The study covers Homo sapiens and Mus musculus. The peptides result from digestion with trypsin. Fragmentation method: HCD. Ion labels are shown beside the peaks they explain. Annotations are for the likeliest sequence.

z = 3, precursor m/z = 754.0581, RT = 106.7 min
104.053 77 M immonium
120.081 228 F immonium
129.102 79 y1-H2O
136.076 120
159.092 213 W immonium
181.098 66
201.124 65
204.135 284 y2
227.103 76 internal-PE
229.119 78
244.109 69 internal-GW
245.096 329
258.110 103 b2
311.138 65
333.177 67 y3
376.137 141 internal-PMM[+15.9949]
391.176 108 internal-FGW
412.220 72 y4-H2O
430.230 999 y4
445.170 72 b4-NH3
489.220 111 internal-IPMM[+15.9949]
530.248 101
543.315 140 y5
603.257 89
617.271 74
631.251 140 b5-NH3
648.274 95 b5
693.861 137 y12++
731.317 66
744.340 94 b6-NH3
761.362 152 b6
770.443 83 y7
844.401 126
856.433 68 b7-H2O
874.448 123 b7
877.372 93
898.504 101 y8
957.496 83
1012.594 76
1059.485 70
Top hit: QEFGWIIPMM[+15.9949]LQNLLPEGK (prob. 55%); alternatively QEFGWIIPM[+15.9949]MLQNLLPEGK (prob. 45%)
Source protein: Carboxylesterase 1C (Ces1c, P23953)
Protein positions: 341-359
Protein's organism: Mus musculus
Measured neutral mass: 2259.152 Da